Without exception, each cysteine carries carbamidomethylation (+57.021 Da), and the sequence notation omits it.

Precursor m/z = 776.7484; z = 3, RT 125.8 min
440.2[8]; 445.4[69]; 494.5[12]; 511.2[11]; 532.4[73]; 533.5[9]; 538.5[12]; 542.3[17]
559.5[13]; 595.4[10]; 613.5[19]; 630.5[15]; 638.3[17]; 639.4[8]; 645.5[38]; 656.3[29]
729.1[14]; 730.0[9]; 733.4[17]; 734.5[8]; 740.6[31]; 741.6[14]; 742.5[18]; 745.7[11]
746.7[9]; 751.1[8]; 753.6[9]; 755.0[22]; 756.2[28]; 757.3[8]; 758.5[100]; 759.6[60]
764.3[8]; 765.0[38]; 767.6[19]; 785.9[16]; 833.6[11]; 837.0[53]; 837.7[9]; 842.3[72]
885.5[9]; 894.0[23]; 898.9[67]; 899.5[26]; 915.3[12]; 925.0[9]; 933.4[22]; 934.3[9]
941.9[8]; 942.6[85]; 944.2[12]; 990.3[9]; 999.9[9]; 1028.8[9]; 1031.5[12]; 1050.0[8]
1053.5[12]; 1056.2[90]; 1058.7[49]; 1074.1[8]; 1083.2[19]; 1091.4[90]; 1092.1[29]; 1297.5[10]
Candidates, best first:
  IVDLTNPNADIMCILLSNLAK [high]
Mods: only the fixed ones
Chemical formula: C101H174N26O32S2
Calculated mass: 2327.2229 Da
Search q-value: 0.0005
Species: Saccharomyces cerevisiae
Measured neutral mass: 2327.223 Da
Peaks accounted for: {"y7": 758.5, "b20²⁺": 1091.4, "b19²⁺": 1056.2, "b17²⁺": 942.6, "y5": 532.4, "b15²⁺": 842.3, "y4": 445.4, "b16²⁺": 898.9, "y7 iso1": 759.6, "y15²⁺": 837.0, "y19²⁺": 1058.7, "y6": 645.5, "y7-H2O": 740.6, "y16²⁺": 894.0, "b5": 542.3, "b14²⁺": 785.9, "y7-H2O iso1": 741.6, "b10": 1053.5, "y9": 1031.5, "b15-H2O²⁺": 833.6, "y5 iso1": 533.5, "b18²⁺": 999.9}

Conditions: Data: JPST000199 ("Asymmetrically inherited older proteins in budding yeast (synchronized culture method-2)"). The sample was taken from Saccharomyces cerevisiae. The study seeks yeast proteins whose older copies are preferentially retained by mother cells at division, which may contribute to replicative aging. Virgin G1 cells were grown through one synchronized cycle while newly synthesized proteins were labelled with stable-isotope amino acids; mother and daughter cells were then separated and their proteomes analysed in three datasets, each fractionated. Conditions of this sample: run type: fraction series; material: daughter cells; time: one synchronized cell cycle from virgin G1 cells; fraction: 3. Digestion: trypsin. Measurements were performed with LTQ Orbitrap as the instrument. The fragment scans are low resolution (about ±0.5 m/z).